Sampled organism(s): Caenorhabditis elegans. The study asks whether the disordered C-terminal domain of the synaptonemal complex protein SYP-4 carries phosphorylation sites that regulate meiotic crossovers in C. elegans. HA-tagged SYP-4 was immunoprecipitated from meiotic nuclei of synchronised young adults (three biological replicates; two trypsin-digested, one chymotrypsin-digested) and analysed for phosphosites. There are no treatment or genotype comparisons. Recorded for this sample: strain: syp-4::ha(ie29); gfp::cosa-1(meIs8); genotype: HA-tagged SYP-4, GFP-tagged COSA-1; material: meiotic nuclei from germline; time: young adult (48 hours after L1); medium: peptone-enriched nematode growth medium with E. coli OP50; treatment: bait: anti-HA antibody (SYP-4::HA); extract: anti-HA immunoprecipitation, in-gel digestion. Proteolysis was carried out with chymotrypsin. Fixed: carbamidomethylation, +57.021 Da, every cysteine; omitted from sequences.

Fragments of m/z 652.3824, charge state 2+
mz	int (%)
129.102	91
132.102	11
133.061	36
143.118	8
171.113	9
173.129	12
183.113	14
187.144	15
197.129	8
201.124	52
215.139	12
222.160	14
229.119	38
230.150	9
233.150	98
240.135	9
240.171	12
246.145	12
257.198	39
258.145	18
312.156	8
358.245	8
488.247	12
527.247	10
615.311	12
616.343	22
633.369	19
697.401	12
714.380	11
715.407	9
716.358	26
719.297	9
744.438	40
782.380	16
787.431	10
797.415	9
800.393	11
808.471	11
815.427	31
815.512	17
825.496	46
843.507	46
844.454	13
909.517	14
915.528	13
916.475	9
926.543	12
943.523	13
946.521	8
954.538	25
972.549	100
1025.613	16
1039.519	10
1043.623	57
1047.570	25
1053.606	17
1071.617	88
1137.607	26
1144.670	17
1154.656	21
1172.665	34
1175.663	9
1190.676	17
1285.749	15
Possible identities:
1. KKTNGSKVEVTL: 0.99
Modifications: none | Intensity explained: 60% | Cleavages seen: 9 of 11 | Precursor neutral mass: 1302.750 Da | Order not fixed by the main ion series: N4-S6
Matched peaks: 972.549 b9 | 233.150 y2 | 1071.617 b10 | 1043.623 a10 | 201.124 int VT | 825.496 b8-H2O | 843.507 b8 | 744.438 b7 | 257.198 b2 | 229.119 int VE | 1172.665 b11 | 954.538 b9-H2O | 1047.570 y10 | 616.343 b6 | 1154.656 b11-H2O | 1053.606 b10-H2O | 1144.670 a11 | 815.512 a8 | 183.113 int VT-H2O | 173.129 int VT-CO | 215.139 y2-H2O | 240.171 b2-NH3 | 132.102 y1 | 1175.663 y11 | 230.150 int KT | 946.521 y9 | 358.245 b3